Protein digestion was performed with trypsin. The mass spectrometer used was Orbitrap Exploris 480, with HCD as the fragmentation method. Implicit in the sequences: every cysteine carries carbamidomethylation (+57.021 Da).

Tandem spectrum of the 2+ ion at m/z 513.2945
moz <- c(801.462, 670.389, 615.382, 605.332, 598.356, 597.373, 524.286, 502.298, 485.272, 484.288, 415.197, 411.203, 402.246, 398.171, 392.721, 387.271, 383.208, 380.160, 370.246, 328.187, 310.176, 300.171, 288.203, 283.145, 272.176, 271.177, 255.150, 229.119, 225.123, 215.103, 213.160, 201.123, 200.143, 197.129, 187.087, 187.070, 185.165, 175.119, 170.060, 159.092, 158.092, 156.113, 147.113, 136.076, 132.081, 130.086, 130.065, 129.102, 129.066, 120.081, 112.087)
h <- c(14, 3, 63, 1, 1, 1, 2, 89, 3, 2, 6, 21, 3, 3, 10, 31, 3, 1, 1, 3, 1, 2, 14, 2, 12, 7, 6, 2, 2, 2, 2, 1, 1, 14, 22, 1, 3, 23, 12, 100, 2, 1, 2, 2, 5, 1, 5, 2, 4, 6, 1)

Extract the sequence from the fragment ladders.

From precursor m/z 513.2945 and charge 2+, the neutral mass comes to 1024.574 Da.

We read the y series from the C-terminus, starting from water plus a proton (19.018):
y1 175.119: +156.101 = R
y2 288.203: +113.084 = L/I
y3 387.271: +99.068 = V
y4 502.298: +115.027 = D
y5 615.382: +113.084 = L/I
y6 801.462: +186.080 = W
Mass difference, last y ion to MH+: 224.12 = a gap that this step does not resolve

The b series is read from the N-terminus and starts from a proton (1.007):
b? 225.123: +224.116 = a gap that this step does not resolve
b? 411.203: +186.080 = W
b? 524.286: +113.083 = L/I

What the steps support is <224.116>WLDVLR; they leave the rest open. Leu and Ile weigh the same, so both are written L.

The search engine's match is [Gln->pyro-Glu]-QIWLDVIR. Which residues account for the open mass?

The gap of 224.116 is [Gln->pyro-Glu]-QI, calculated 224.116.
Calculated mass 1024.571 Da; observed 1024.574 Da.

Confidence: 99%
Ion assignments:
immonium R-17: 112.09
y1-17: 158.09
immonium W: 159.09
y1: 175.12
int(VI-28): 185.17
a2: 197.13
int(LD-28): 201.12
int(VI): 213.16
int(DV): 215.10
b2: 225.12
int(LD): 229.12
y2-17: 271.18
int(IW-28): 272.18
y2: 288.20
int(IW): 300.17
int(LDV): 328.19
y3-17: 370.25
a3: 383.21
y3: 387.27
y6-17(2+): 392.72
b3: 411.20
int(WLD): 415.20
y4-18: 484.29
y4-17: 485.27
y4: 502.30
b4: 524.29
y5-18: 597.37
y5-17: 598.36
y5: 615.38
y6: 801.46